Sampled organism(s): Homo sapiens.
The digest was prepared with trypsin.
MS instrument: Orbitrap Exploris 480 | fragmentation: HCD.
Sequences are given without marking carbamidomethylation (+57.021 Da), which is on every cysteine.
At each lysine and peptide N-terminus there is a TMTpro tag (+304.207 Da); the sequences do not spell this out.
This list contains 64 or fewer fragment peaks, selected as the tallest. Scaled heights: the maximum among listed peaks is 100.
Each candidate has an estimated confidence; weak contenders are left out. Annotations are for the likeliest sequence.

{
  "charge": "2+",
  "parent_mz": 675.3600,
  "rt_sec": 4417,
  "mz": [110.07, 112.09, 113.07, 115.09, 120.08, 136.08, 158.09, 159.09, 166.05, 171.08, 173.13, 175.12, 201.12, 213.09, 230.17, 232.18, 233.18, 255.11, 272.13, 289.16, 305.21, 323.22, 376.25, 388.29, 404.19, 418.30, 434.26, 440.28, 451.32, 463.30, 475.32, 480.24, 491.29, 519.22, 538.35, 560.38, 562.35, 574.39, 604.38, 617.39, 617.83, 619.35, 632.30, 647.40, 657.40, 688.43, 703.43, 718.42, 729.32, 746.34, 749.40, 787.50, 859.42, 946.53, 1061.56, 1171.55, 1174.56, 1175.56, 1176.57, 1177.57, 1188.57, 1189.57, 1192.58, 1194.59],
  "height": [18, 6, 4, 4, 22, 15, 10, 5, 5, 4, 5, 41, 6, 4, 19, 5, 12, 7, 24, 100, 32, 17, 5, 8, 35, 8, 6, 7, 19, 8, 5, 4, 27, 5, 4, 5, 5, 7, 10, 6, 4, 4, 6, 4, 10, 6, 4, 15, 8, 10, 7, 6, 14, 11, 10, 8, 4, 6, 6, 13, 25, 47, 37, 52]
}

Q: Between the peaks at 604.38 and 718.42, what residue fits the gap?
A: The observed gap, 114.04, agrees with the residue mass of asparagine (N), 114.04.

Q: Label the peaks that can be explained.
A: 112.09: imm R-NH3 | 158.09: y1-NH3+ | 159.09: imm W | 175.12: y1+ | 272.13: y2-NH3+ | 289.16: y2+ | 305.21: whole tag | 404.19: y3+ | 463.30: a1+ | 491.29: b1+ | 519.22: y4+ | 604.38: b2+ | 632.30: y5+ | 718.42: b3+ | 729.32: y6-NH3+ | 746.34: y6+ | 859.42: y7+ | 946.53: b5+ | 1061.56: b6+

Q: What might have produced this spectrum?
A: WINLDN[Deamidated]NR
Match confidence: very high